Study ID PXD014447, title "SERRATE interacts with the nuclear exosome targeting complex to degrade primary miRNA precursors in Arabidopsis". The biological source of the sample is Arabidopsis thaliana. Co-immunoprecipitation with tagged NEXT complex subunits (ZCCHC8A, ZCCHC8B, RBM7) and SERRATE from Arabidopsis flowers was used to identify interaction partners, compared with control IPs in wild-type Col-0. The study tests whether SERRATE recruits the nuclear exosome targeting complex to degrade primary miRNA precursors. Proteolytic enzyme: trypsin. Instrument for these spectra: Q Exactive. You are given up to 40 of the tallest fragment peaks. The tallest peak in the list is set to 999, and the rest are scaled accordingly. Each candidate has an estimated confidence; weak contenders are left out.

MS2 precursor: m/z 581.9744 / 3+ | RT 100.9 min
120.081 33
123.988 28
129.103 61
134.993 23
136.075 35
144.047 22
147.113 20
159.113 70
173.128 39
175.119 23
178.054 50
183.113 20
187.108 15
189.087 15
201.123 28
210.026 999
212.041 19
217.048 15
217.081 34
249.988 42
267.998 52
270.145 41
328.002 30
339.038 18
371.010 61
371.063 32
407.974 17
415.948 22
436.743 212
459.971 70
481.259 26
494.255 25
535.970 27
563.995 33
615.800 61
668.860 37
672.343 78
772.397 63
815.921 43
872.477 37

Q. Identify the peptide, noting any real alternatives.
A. LSSLLNEDPAIMERR (confidence 0.99)

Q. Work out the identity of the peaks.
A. 175.119 is y1 | 872.477 is y7 | 436.743 is y7^2+ | 494.255 is y8^2+ | 615.800 is y10^2+ | 672.343 is y11^2+ | 772.397 is y13^2+ | 815.921 is y14^2+ | 201.123 is b2 | 183.113 is b2-H2O | 270.145 is b3-H2O | 173.128 is a2

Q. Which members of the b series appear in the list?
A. b2.

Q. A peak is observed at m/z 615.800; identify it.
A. mz=615.800; ion=y10^2+; description=the last 10 residues (NEDPAIMERR), charge 2+

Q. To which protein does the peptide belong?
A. Phragmoplastin DRP1A (DRP1A, P42697), residues 572 to 586 (shared; other genes: 1).